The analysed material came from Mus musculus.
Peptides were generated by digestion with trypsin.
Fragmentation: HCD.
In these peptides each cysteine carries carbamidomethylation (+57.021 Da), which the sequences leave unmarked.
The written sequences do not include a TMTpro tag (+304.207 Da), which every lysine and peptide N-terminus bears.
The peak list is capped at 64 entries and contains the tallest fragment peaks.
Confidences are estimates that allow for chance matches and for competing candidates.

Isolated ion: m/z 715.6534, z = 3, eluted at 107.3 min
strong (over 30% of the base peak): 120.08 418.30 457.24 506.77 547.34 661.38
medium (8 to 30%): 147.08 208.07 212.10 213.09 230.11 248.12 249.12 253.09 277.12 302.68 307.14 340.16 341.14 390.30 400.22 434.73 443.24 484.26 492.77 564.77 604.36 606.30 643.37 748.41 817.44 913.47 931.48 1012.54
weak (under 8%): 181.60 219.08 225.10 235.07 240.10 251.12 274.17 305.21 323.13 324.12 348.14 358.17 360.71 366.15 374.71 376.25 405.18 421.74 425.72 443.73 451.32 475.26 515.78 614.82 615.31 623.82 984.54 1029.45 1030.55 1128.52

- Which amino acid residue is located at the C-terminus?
  Glutamine, symbol Q.

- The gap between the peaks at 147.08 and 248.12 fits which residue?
  The difference is 101.04, which corresponds to threonine (T), residue mass 101.05.

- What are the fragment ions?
    147.08 y1 +Q
  248.12 y2 +T
  418.30 b1 +I
  547.34 b2 +E
  604.36 b3 +G
  661.38 b4 +G
  748.41 b5 +S
  1029.45 b7 +S(ph)N
  1128.52 b8 +V
  230.11 y2-H2O
  358.17 y3-H2O
  643.37 b4-H2O
  817.44 b6-H3PO4
  931.48 b7-H3PO4
  1030.55 b8-H3PO4
  390.30 a1
  219.08 int. SM
  249.12 int. FE-CO
  277.12 int. FE
  348.14 int. FSM-H2O
  366.15 int. FSM
  405.18 int. FEQ
  120.08 Imm-F
  305.21 cleaved tag

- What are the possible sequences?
  IEGGSS(ph)NVFSMFEQTQ
P(correct): 0.98

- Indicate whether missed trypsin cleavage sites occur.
  It has none.

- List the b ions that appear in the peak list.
  b1, b2, b3, b4, b5, b7 and b8.

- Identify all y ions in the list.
  y1 and y2.

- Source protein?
  Myosin regulatory light chain 2, ventricular/cardiac muscle isoform (Myl2, P51667), residues 10 to 25 (other genes whose proteins hold it: 1).